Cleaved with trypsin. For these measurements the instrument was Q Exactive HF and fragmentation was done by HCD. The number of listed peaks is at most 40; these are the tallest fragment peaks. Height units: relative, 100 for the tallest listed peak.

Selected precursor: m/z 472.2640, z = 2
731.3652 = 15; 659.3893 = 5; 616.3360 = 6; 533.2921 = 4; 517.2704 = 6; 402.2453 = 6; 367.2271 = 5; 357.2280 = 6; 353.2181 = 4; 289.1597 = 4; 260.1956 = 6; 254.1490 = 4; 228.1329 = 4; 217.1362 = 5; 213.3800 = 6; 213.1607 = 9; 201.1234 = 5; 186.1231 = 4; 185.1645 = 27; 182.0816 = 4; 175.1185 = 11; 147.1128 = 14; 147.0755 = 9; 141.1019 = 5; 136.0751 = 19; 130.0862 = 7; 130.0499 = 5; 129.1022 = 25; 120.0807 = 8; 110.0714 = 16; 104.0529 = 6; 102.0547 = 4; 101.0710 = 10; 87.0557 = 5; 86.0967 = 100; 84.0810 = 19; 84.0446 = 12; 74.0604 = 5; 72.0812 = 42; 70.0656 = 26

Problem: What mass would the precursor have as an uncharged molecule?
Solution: 942.513 Da, found by subtracting 1.00728 from the m/z and multiplying the difference by 2.

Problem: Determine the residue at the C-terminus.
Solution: It is arginine (R).

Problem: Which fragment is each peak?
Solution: {"72.0812": "immonium V", "84.0446": "immonium Q-17", "86.0967": "immonium L/I", "101.0710": "immonium Q", "175.1185": "y(1)", "185.1645": "a(2)", "213.1607": "b(2)", "228.1329": "int. VQ", "402.2453": "y(3)", "517.2704": "y(4)", "616.3360": "y(5)", "731.3652": "y(6)"}

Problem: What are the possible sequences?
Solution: VLDVDVQR
Estimated confidence: 99%
Lower-ranked matches: none close

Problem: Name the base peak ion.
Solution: m/z: 86.0967 | Ion: immonium L/I | Description: the immonium ion of leucine or isoleucine